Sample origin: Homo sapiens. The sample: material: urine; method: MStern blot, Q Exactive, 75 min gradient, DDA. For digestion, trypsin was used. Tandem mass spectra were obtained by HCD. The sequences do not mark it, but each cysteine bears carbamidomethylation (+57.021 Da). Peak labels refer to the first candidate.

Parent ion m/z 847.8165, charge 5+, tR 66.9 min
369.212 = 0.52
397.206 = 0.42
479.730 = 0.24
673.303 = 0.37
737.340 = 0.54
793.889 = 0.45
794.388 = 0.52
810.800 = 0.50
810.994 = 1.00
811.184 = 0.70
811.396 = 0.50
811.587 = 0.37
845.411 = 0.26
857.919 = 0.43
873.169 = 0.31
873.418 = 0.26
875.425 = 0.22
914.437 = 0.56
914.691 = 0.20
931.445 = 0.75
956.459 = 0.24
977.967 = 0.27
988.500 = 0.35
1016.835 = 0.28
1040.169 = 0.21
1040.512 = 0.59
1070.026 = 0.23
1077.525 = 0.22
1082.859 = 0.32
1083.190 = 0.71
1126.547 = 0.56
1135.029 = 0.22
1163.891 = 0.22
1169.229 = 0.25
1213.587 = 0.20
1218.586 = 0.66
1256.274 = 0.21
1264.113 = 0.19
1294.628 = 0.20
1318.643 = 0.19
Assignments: 397.206 (int PADI), 479.730 (y7 2+), 673.303 (y11 2+), 737.340 (y12 2+), 793.889 (y13 2+), 794.388 (y13 2+ M+1), 857.919 (y14 2+), 931.445 (y15 2+), 1040.169 (y26 3+), 1040.512 (b19-H2O 2+), 1082.859 (y27 3+), 1083.190 (y27 3+ M+1), 1126.547 (y28 3+), 1169.229 (y29 3+), 1256.274 (b33 3+)
Top candidate: SVPADIFQMQATTRYPGAYYIFQIKSGNEGREFYMR
Chance of being right: 0.90
Calculated monoisotopic mass: 4234.0405 Da; Precursor error: +1.3 ppm; Explained intensity: 43%; Backbone bonds with an ion: 11 of 35; Protein match: Fibulin-5 (FBLN5, Q9UBX5); Location: 360-395; Species: Homo sapiens